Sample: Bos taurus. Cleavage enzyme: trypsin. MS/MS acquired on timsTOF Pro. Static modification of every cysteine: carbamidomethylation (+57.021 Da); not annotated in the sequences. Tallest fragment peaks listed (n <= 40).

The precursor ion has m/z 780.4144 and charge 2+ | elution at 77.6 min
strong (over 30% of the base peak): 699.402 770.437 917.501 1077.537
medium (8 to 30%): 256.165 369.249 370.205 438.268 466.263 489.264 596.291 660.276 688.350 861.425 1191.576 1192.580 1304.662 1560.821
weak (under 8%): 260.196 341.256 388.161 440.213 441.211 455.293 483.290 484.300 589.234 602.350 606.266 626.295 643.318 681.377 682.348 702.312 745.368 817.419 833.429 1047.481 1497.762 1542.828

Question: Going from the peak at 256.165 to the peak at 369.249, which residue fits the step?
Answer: Difference 113.084, in line with leucine or isoleucine (L/I) (residue mass 113.084).

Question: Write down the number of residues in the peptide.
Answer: 14 residues long.

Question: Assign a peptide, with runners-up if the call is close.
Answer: ALALNCFAPINDLK [99%]

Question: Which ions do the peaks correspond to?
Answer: y2+ (260.196), y4+ (489.264), y5+ (602.350), y6+ (699.402), y7+ (770.437), y8+ (917.501), y9+ (1077.537), y10+ (1191.576), y10++ (596.291), y11+ (1304.662), y12++ (688.350), b3+ (256.165), b4+ (369.249), b5+ (483.290), b6+ (643.318), b8+ (861.425), b5-NH3+ (466.263), b6-NH3+ (626.295), a5+ (455.293), a8+ (833.429), internal-LNC (388.161), internal-PIND (440.213)